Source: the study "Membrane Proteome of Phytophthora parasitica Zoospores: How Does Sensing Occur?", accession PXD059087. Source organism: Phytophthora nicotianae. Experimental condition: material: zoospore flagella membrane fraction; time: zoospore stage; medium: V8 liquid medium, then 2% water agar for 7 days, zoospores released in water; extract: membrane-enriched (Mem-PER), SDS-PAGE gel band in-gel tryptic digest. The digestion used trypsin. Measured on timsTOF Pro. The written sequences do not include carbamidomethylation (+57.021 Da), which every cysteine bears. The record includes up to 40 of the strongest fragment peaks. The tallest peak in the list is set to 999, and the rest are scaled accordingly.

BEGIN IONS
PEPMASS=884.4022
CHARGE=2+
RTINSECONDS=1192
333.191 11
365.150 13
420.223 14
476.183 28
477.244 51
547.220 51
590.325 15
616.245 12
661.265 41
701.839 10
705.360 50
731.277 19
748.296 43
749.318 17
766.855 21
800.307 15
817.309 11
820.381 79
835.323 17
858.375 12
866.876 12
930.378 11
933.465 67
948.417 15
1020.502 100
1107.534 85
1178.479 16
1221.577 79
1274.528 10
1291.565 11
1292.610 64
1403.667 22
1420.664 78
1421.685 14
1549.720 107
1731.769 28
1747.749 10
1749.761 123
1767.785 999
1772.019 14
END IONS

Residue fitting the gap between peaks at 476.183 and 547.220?
With a residue mass of 71.037, alanine (A) matches the gap of 71.037.

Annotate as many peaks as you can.
m/z 333.191: y3
m/z 420.223: y4
m/z 476.183: b4
m/z 477.244: y5
m/z 547.220: b5
m/z 590.325: y6
m/z 661.265: b6
m/z 701.839: y14-H2O²⁺
m/z 705.360: y7
m/z 731.277: b7-NH3
m/z 748.296: b7
m/z 766.855: y15-NH3²⁺
m/z 817.309: b8-H2O
m/z 820.381: y8
m/z 835.323: b8
m/z 933.465: y9
m/z 948.417: b9
m/z 1020.502: y10
m/z 1107.534: y11
m/z 1178.479: b11
m/z 1221.577: y12
m/z 1274.528: b12-NH3
m/z 1291.565: b12
m/z 1292.610: y13
m/z 1403.667: y14-NH3
m/z 1420.664: y14
m/z 1549.720: y15
m/z 1767.785: precursor

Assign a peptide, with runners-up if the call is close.
SMEQANSSLDDLGSSAR
How sure: confident, 99%
Next best: none in contention

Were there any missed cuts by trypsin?
None.